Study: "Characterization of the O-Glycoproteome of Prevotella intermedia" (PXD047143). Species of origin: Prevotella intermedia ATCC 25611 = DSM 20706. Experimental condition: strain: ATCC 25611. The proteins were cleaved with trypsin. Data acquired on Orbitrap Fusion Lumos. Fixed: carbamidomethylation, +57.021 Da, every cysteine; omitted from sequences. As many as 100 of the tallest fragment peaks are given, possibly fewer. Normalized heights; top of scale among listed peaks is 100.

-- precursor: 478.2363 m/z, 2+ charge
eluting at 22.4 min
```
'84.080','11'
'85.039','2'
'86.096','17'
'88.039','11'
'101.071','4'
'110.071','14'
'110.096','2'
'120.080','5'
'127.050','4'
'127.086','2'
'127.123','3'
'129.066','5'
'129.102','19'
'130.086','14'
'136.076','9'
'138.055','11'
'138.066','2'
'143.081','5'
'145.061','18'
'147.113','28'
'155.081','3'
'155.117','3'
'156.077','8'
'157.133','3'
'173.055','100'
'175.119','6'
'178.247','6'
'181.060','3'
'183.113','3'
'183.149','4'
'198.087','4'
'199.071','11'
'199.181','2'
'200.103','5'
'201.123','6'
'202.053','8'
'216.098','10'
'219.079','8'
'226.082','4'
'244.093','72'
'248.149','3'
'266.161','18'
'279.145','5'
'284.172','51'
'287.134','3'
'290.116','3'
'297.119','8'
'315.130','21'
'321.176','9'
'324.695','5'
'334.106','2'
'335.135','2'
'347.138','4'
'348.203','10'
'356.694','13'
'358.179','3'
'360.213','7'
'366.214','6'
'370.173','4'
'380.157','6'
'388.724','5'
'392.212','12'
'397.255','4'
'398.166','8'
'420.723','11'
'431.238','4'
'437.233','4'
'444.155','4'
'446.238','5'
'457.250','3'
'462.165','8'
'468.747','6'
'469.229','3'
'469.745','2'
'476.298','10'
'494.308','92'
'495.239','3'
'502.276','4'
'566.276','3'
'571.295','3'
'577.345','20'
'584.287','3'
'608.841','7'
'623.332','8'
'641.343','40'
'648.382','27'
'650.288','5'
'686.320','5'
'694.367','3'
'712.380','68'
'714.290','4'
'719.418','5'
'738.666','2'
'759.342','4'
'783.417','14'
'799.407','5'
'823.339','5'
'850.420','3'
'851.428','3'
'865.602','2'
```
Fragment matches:
147.113 y1 +K
284.172 y2 +H
397.255 y3 +I
494.308 y4 +P
641.343 y5 +M[Oxidation]
321.176 y5 2+
712.380 y6 +A
356.694 y6 2+
783.417 y7 +A
392.212 y7 2+
420.723 y8 2+ +G
173.055 b2 +DG
244.093 b3 +A
315.130 b4 +A
462.165 b5 +M[Oxidation]
129.102 y1-H2O
130.086 y1-NH3
266.161 y2-H2O
476.298 y4-H2O
577.345 y5-CH4SO
648.382 y6-CH4SO
324.695 y6-CH4SO 2+
719.418 y7-CH4SO
360.213 y7-CH4SO 2+
388.724 y8-CH4SO 2+
226.082 b3-H2O
297.119 b4-H2O
398.166 b5-CH4SO
444.155 b5-H2O
88.039 a1
145.061 a2
216.098 a3
287.134 a4
446.238 precursor-CH4SO 2+
469.229 precursor-H2O 2+
101.071 GA-CO internal
129.066 GA internal
143.081 AA internal
200.103 GAA internal
219.079 AM[Oxidation] internal
290.116 AAM[Oxidation] internal
347.138 GAAM[Oxidation] internal
348.203 PIH internal
358.179 M[Oxidation]PI internal
495.239 M[Oxidation]PIH internal
84.080 immonium K-NH3
86.096 immonium L/I
110.071 immonium H
Leading candidate: DGAAM[Oxidation]PIHK
P(correct): 99%
Modifications: oxidation on M5; Elemental formula: C40H66N12O13S; Error: -1.3 ppm; Cleavages seen: 8 of 8; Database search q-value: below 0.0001; Measured neutral mass: 954.458 Da; Residues the ladder does not order: none